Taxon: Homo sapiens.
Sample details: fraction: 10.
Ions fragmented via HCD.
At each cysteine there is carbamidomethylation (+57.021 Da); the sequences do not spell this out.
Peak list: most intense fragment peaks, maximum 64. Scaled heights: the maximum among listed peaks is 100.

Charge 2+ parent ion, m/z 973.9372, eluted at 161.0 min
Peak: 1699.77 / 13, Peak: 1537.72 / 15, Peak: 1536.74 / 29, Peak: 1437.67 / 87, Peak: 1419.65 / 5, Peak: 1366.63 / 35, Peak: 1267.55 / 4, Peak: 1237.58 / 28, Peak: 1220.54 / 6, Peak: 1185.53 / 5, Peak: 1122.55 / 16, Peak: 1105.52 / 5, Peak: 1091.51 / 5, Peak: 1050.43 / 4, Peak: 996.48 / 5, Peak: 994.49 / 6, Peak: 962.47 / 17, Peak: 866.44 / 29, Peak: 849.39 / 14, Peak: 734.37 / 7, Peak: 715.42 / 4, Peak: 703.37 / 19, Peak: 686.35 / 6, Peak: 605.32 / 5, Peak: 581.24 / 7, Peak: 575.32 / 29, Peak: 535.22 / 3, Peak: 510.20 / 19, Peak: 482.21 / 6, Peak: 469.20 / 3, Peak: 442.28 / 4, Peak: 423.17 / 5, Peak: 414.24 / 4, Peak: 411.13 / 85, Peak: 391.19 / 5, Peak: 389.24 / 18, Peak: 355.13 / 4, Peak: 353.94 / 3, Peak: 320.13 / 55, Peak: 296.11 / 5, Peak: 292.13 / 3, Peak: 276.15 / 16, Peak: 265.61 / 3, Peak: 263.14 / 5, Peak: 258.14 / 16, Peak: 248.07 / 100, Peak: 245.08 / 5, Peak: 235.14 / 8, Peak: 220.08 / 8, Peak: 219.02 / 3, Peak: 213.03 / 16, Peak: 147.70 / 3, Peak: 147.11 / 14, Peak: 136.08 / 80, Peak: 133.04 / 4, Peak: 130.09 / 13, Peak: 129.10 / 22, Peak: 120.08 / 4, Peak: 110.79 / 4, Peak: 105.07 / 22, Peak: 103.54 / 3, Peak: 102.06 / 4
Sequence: SCYVAEDQQYQWLEK, 99%
Modifications: only the fixed ones
Formula: C86H123N21O29S
Mass error: +4.2 ppm
Backbone bonds with an ion: 13 of 14
Taxon: Homo sapiens
Peak assignments:
* 147.11 = y1+
* 276.15 = y2+
* 389.24 = y3+
* 575.32 = y4+
* 703.37 = y5+
* 866.44 = y6+
* 994.49 = y7+
* 1122.55 = y8+
* 1237.58 = y9+
* 1366.63 = y10+
* 1437.67 = y11+
* 1536.74 = y12+
* 1699.77 = y13+
* 248.07 = b2+
* 411.13 = b3+
* 510.20 = b4+
* 581.24 = b5+
* 129.10 = y1-H2O+
* 130.09 = y1-NH3+
* 258.14 = y2-H2O+
* 686.35 = y5-NH3+
* 1105.52 = y8-NH3+
* 1220.54 = y9-NH3+
* 1419.65 = y11-H2O+
* 220.08 = a2+
* 482.21 = a4+
* 235.14 = YV-CO internal
* 245.08 = ED internal
* 263.14 = YV internal
* 292.13 = QY internal
* 423.17 = CYV internal
* 102.06 = imm. E
* 133.04 = imm. C(cam)
* 136.08 = imm. Y